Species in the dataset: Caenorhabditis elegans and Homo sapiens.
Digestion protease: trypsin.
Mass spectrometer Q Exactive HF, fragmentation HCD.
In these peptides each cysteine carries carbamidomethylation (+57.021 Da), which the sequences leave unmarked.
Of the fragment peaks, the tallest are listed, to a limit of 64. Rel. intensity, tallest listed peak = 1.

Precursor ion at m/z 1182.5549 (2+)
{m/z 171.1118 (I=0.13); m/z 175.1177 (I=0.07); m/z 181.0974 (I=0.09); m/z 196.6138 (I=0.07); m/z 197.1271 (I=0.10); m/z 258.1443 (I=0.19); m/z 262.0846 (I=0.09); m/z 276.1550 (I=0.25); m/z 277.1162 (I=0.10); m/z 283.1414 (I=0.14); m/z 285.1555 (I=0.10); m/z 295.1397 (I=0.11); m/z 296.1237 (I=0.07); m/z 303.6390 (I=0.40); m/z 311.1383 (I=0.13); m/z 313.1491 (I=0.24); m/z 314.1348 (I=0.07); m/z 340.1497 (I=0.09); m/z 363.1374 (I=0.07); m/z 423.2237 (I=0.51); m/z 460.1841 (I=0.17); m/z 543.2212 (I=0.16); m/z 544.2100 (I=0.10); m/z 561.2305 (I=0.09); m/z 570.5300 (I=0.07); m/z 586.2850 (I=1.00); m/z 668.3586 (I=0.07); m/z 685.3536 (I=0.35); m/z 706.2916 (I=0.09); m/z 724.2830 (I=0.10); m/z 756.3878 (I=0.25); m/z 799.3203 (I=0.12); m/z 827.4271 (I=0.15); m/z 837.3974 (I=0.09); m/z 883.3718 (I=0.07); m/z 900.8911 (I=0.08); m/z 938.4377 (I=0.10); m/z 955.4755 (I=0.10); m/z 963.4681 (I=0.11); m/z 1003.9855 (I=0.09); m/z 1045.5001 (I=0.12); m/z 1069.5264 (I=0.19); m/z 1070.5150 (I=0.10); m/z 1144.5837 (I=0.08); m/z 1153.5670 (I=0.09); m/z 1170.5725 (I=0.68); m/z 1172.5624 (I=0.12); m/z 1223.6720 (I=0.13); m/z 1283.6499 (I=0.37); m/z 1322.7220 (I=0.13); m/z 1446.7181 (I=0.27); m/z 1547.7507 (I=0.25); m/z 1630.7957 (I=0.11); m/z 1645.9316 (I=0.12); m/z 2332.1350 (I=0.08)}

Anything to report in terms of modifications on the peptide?
Yes (oxidation on M7).

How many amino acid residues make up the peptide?
It contains 20 residues.

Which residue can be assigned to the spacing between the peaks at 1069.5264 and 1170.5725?
The observed gap, 101.0461, agrees with the residue mass of threonine (T), 101.0477.

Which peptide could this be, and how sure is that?
1) ELDPTNM(+15.99)TYITNQAAVYFEK [very strong, 99%]

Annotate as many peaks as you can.
internal AV = 171.11, y2-H2O = 258.14, internal NM(+15.99) = 262.08, y2 = 276.16, internal FE = 277.12, internal YF-CO = 283.14, internal PTN-H2O = 295.14, internal DPT-H2O = 296.12, internal YF = 311.14, internal PTN = 313.15, internal DPT = 314.13, b3-H2O = 340.15, y3 = 423.22, internal PTNM(+15.99) = 460.18, internal PTNM(+15.99)T = 561.23, y4 = 586.29, y5 = 685.35, y6 = 756.39, b7-H2O = 799.32, y7 = 827.43, y8 = 955.48, y17++ = 1003.99, y9 = 1069.53, y10 = 1170.57, y11 = 1283.65, y12 = 1446.72, y13 = 1547.75, y14-CH4SO = 1630.80

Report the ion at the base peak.
m/z 586.2850, ion y4, the last 4 residues (YFEK), charge 1+.

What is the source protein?
Stress-induced-phosphoprotein 1 (STIP1, P31948, Homo sapiens), residues 253 to 272.

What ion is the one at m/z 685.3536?
The peak at m/z 685.3536 comes from y5, that is, the last 5 residues (VYFEK), charge 1+.